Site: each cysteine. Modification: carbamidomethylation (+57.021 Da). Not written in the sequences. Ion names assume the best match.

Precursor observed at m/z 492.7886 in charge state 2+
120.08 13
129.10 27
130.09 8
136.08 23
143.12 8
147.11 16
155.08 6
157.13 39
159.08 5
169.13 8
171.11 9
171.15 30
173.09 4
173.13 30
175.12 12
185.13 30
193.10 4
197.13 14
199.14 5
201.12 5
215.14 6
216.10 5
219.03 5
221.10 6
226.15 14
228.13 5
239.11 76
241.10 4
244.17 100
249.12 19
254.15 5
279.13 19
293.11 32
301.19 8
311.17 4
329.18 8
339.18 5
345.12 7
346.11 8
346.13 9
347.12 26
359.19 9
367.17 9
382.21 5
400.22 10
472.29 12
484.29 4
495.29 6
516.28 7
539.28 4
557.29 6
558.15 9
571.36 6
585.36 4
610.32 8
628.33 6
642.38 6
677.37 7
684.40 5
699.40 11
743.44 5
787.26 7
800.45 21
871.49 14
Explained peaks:
y1 +K: 147.11
y2 +P: 244.17
y3 +D: 359.19
y5 +II: 585.36
y6 +G: 642.38
y7 +G: 699.40
y8 +T: 800.45
y9 +A: 871.49
b2 +IA: 185.13
b5 +TGG: 400.22
y1-H2O: 129.10
y1-NH3: 130.09
y2-H2O: 226.15
b5-H2O: 382.21
b6-H2O: 495.29
a2: 157.13
TGG internal: 216.10
GGI internal: 228.13
TGGI internal: 329.18
Putative IDs:
- IATGGIIDPK | 99%
Modified residues: none
Monoisotopic mass: 983.5651 Da
Precursor error: -2.5 ppm
Explained intensity: 40%
Bond coverage: 8 of 9
Source protein: Desmoplakin (DSP, P15924)
Residues: 2372-2381
Protein's organism: Homo sapiens
Precursor neutral mass: 983.563 Da
Termini: one end was not made by the enzyme
Stretches of unproven order: none

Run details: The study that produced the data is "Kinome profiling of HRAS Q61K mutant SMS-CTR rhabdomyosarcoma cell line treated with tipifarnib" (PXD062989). Organism of origin: Homo sapiens. Protein cleavage by trypsin. Instrument: Q Exactive HF, HCD.